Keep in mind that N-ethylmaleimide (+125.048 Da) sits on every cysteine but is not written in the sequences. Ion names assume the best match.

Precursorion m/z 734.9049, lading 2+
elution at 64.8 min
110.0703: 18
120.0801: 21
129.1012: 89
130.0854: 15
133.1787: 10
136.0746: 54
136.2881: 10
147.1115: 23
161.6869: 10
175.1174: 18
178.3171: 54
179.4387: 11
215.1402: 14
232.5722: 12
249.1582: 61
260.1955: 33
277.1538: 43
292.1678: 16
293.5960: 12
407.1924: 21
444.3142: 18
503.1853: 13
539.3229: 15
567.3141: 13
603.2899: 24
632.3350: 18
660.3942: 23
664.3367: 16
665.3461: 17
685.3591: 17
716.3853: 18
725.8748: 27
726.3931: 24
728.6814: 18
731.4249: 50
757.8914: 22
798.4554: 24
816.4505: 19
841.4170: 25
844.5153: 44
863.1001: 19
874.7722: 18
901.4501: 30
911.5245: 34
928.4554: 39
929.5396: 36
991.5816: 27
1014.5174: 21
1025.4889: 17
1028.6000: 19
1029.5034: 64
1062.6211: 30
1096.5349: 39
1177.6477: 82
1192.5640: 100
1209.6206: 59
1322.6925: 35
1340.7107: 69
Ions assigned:
147.1115,y1 +K
260.1955,y2 +I
444.3142,y4 +AL
660.3942,y6 +SE
731.4249,y7 +A
844.5153,y8 +L
991.5816,y9 +F
1062.6211,y10 +A
1177.6477,y11 +D
1340.7107,y12 +Y
292.1678,b2 +KY
407.1924,b3 +D
1025.4889,b9
1096.5349,b10 +A
1209.6206,b11 +L
1322.6925,b12 +I
129.1012,y1-H2O
130.0854,y1-NH3
726.3931,prec-NH3(2+)
120.0801,imm F
136.0746,imm Y
Call: KYDAFLASEALIK
Estimated confidence: near certain
PTMs: none
Molecular formula: C69H109N15O20
Mass error: -1.4 ppm
Bond coverage: 11 of 12
Precursor neutral mass: 1467.795 Da
Looks chimeric with: YLYTSGYEGFIR, 2+, precursor 734.86. Ions: y1 175.1174, b2 277.1538, y7 841.4170, y8 928.4554, y9 1029.5034, y10 1192.5640

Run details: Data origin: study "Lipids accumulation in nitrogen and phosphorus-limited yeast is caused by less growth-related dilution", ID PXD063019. Species in the dataset: Yarrowia lipolytica and Rhodotorula toruloides. Experimental condition: strain: IFO0880; material: cells; method: label-free data-dependent acquisition, Orbitrap Fusion Lumos. Protein digestion was performed with trypsin. Fragmentation was carried out by HCD.